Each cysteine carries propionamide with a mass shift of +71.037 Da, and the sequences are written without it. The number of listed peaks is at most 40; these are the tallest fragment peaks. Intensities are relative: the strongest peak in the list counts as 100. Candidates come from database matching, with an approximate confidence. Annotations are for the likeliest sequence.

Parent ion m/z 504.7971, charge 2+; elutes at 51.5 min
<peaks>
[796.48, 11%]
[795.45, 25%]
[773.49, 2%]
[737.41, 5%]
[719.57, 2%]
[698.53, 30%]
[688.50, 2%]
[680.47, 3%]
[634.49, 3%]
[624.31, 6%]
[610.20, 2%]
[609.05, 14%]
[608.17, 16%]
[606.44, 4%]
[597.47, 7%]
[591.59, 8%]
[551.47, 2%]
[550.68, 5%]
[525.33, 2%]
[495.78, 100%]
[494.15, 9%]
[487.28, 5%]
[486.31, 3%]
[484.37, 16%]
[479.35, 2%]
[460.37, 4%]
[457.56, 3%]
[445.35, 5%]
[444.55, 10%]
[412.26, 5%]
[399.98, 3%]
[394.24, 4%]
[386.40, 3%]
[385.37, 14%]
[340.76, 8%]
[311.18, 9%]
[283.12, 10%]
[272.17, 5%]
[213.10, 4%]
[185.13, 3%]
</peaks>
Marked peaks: 272.17 is y2 +PR | 385.37 is y3 +I | 484.37 is y4 +V | 597.47 is y5 +L | 698.53 is y6 +T | 311.18 is b2 +FY | 412.26 is b3 +T | 525.33 is b4 +L | 624.31 is b5 +V | 737.41 is b6 +I | 680.47 is y6-H2O | 340.76 is y6-H2O^2 | 394.24 is b3-H2O | 606.44 is b5-H2O | 719.57 is b6-H2O | 283.12 is a2 | 495.78 is prec-H2O^2 | 386.40 is y3+i
Possible sequences:
1) FYTLVIPR 99%
Molecular formula: C50H77N11O11; Intensity explained: 63%; Cleavages seen: 5 of 7

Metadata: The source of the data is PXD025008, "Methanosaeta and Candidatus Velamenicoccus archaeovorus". Recorded for this sample: run type: fraction series; organism: Methanosaeta and Candidatus Velamenicoccus archaeovorus (enrichment culture); material: cells; medium: methanogenic medium with limonene as carbon source; extract: 10 000 S pellet (10kS cells); fraction: gel slice 02. The proteins underwent trypsin digestion. Precursors were fragmented using CID; instrument: LTQ Orbitrap Velos. Low-resolution MS/MS; allow 0.5 m/z on fragment masses.